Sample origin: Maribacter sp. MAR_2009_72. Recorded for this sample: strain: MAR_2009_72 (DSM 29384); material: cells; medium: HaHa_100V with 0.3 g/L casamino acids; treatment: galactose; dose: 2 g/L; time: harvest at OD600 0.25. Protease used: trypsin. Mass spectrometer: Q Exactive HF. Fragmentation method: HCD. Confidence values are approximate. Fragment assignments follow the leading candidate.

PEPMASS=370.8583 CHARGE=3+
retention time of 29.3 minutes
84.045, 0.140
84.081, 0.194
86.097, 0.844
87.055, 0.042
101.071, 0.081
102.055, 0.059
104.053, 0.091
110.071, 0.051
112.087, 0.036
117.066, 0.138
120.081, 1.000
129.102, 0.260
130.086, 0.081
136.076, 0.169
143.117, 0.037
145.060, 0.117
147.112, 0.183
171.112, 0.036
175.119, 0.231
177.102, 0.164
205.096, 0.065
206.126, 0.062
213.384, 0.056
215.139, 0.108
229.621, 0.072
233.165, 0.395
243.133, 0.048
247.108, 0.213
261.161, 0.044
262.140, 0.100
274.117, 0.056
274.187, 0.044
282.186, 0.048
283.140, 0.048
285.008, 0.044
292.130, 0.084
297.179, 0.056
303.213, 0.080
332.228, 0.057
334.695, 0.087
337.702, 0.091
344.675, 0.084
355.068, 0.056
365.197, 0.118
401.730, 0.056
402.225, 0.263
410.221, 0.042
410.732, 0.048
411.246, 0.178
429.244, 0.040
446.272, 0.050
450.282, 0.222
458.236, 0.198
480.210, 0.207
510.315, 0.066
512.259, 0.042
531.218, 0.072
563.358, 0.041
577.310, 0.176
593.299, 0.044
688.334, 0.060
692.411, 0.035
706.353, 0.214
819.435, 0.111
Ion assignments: 120.081 = imm(F) | 86.097 = imm(L/I) | 233.165 = int FL-CO | 129.102 = y1-H2O | 706.353 = y6 | 84.081 = imm(K-NH3) | 147.112 = y1 | 577.310 = y5 | 177.102 = int GF-CO | 84.045 = imm(E-H2O) | 117.066 = a2 | 145.060 = b2 | 819.435 = y7 | 215.139 = int LE-CO | 104.053 = imm(M) | 292.130 = b3 | 344.675 = y6-H2O^2 | 130.086 = y1-NH3 | 205.096 = int GF | 102.055 = imm(E) | 332.228 = y3 | 274.117 = b3-H2O | 446.272 = y4 | 243.133 = int LE | 261.161 = int FL | 410.221 = y7^2 | 87.055 = imm(N) | 429.244 = y4-NH3
Rank 1: SGFLEMNGKK, very high
Molecular formula: C48H79N13O15S | Calculated mass: 1109.5539 Da | Explained intensity: 59% | Backbone bonds with an ion: 7 of 9 | Observed mass: 1109.553 Da | Stretches of unproven order: S1-G2, G8-K9